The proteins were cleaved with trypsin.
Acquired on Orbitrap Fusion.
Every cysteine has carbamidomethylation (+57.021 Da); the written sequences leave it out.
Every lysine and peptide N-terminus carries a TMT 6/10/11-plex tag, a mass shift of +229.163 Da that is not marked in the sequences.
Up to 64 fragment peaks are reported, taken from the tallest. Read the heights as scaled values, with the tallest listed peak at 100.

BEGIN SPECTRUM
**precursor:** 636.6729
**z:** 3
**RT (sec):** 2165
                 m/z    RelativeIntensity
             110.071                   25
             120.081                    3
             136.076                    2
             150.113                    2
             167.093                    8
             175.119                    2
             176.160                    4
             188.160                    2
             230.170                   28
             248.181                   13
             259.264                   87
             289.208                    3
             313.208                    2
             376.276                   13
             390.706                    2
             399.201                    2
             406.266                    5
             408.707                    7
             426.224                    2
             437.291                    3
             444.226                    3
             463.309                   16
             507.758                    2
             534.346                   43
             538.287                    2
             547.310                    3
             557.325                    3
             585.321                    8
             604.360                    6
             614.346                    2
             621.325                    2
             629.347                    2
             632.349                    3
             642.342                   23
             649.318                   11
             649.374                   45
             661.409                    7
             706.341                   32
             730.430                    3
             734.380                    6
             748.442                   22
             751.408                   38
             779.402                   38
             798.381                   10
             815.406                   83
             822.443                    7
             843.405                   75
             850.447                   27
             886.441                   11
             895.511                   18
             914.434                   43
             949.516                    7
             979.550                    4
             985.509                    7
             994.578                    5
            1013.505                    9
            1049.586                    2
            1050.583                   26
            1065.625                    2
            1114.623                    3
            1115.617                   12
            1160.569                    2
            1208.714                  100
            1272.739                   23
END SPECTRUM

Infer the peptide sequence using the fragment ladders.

The neutral mass is 1906.997 Da for the 3+ precursor at m/z 636.6729.

y ions: C-terminus first, starting mass water plus a proton (19.018):
y1 376.276: +357.258 = K(+229.16)
y2 463.309: +87.033 = S
y3 534.346: +71.037 = A
y4 649.374: +115.028 = perhaps D
y5 748.442: +99.068 = V
y6 895.511: +147.069 = F
y7 994.578: +99.067 = V
y8 1065.625: +71.047 = A
Remainder from the last y ion to MH+: 842.38 = a stretch of undetermined residues

b ions read from the N-terminal end; the starting point is a proton (1.007):
b(n) 649.318: +648.311 = a stretch of undetermined residues
b(n) 706.341: +57.023 = G
b(n) 843.405: +137.064 = H
b(n) 914.434: +71.029 = A
b(n) 1013.505: +99.071 = V
b(n) 1160.569: +147.064 = F

Result: [648.311]GHAVFV[115.028]ASK, incomplete where a mass is shown.

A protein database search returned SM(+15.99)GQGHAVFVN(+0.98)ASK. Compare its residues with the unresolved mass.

648.311: (+229.16)-SM(+15.99)GQ, 648.310 by calculation
115.028: N(+0.98), 115.027 by calculation
Whole peptide: calculated 1906.998 Da, measured 1906.997.

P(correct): 0.99
Peak labels:
ion	m/z
imm(H)	110.071
imm(F)	120.081
tag ion	230.170
a(1)+	289.208
y(1)+	376.276
y(2)+	463.309
y(3)+	534.346
b(4)-CH4SO+	585.321
b(10)-H2O++	621.325
y(4)-NH3+	632.349
b(5)-CH4SO+	642.342
b(4)+	649.318
y(4)+	649.374
b(5)+	706.341
y(5)-H2O+	730.430
y(5)+	748.442
b(6)-CH4SO+	779.402
a(6)+	815.406
b(6)+	843.405
a(7)+	886.441
y(6)+	895.511
b(7)+	914.434
a(8)+	985.509
y(7)+	994.578
b(8)+	1013.505
y(8)+	1065.625
b(9)+	1160.569